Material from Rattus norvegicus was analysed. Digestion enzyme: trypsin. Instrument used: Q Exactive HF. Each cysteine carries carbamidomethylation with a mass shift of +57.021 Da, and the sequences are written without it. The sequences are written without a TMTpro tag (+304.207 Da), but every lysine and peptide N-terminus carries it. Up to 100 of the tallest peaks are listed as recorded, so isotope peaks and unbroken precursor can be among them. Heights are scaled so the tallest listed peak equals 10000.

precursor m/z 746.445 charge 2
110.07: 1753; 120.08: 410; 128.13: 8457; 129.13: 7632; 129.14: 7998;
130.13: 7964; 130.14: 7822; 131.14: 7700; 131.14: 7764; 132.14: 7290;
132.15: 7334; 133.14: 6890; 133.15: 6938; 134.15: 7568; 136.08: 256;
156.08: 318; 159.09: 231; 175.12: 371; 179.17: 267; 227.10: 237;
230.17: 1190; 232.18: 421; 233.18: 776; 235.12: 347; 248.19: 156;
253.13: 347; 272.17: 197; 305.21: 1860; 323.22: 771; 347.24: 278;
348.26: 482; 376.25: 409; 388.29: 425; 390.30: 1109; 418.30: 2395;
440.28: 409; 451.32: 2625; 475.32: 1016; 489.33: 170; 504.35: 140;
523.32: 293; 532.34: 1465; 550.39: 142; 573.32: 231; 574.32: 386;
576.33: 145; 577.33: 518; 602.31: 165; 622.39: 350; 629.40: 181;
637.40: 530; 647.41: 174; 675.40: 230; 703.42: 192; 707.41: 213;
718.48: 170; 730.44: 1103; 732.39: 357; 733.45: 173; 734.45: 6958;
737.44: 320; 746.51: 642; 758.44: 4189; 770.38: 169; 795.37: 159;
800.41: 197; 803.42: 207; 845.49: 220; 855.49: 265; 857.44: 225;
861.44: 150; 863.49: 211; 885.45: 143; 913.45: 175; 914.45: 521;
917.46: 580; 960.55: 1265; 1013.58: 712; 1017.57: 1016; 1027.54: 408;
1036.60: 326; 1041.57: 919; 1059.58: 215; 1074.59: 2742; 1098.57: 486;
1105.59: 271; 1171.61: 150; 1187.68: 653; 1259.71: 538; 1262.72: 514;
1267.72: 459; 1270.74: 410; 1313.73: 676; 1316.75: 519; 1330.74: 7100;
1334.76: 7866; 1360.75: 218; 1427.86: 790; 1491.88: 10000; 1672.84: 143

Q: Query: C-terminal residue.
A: Lysine [K].

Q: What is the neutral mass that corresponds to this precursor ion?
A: Evaluating 2 × (m/z − 1.00728) gives 1490.875 Da.

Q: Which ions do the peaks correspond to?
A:
- 451.32: y1
- 637.40: y2
- 734.45: y3
- 863.49: y4
- 960.55: y5
- 1017.57: y6
- 1074.59: y7
- 418.30: b1
- 475.32: b2
- 532.34: b3
- 629.40: b4
- 758.44: b5
- 855.49: b6
- 1041.57: b7
- 845.49: y4-H2O
- 390.30: a1
- 504.35: a3
- 730.44: a5
- 1013.58: a7
- 737.44: precursor-H2O++
- 1491.88: precursor
- 159.09: immonium W
- 305.21: cleaved tag
- 128.13: reporter
- 129.13: reporter
- 129.14: reporter
- 130.13: reporter
- 130.14: reporter
- 131.14: reporter
- 131.14: reporter
- 132.14: reporter
- 132.15: reporter
- 133.14: reporter
- 133.15: reporter
- 134.15: reporter

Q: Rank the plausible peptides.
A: LGGPEPWK 99%